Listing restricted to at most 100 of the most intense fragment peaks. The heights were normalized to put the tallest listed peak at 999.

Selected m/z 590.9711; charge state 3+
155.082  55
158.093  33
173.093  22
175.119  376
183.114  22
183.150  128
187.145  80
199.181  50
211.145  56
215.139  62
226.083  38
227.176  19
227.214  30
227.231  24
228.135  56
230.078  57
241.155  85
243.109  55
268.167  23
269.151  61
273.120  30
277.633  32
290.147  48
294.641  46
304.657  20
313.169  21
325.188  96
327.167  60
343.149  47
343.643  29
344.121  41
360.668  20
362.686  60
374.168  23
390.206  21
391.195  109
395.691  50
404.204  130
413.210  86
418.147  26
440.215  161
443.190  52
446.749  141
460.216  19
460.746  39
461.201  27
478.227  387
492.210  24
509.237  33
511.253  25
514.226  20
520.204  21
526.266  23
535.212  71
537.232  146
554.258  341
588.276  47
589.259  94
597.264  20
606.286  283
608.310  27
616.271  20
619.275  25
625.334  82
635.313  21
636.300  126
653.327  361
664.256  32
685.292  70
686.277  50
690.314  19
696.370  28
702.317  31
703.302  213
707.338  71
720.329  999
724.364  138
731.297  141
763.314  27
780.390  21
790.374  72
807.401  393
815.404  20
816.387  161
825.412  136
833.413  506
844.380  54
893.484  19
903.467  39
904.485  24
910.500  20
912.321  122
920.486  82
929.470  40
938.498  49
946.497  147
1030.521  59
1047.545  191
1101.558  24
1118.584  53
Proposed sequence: PLNDNVATLLNQSTDR
Reliability: 0.99
Could also be: n/a
Calculated monoisotopic mass: 1769.8908 Da
Explained intensity: 78%
Cleavages seen: 14 of 15
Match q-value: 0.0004
Protein match: Myosin-9 isoform X1 (myh9b, A0AC58J082)
Residues: 596-611
Organism: Danio rerio
Order not shown by the fragments: P1-L2
Identified fragments: 720.329 [y6], 833.413 [y7], 807.401 [b8-H2O], 478.227 [y4], 175.119 [y1], 653.327 [b6], 554.258 [b5], 606.286 [y5], 703.302 [y6-NH3], 1047.545 [y9], 440.215 [b4], 816.387 [y7-NH3], 946.497 [y8], 537.232 [b5-NH3], 724.364 [b7], 825.412 [b8], 183.150 [a2], 636.300 [b6-NH3], 391.195 [y3], 325.188 [b3], 589.259 [y5-NH3], 625.334 [a6], 920.486 [b9-H2O], 187.145 [int(TL-CO)], 707.338 [b7-NH3], 215.139 [int(TL)], 1030.521 [y9-NH3], 230.078 [int(ND)], 211.145 [b2], 228.135 [int(LN)], 243.109 [int(NQ)], 155.082 [int(AT-H2O)], 1118.584 [y10], 443.190 [int(NDNV)], 199.181 [int(LL-CO)], 938.498 [b9], 290.147 [y2], 588.276 [y5-H2O], 294.641 [y5-H2O++], 344.121 [int(NDN)], 929.470 [y8-NH3], 158.093 [y1-NH3], 702.317 [y6-H2O], 273.120 [y2-NH3], 696.370 [a7], 461.201 [y4-NH3], 1101.558 [y10-NH3], 374.168 [y3-NH3], 526.266 [a5], 173.093 [int(AT)], 635.313 [b6-H2O], 815.404 [y7-H2O], 360.668 [y6++], 910.500 [a9], 227.176 [int(LL)], 460.216 [y4-H2O]

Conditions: The analysed material came from Danio rerio. Proteolysis: trypsin. Frag. method: HCD.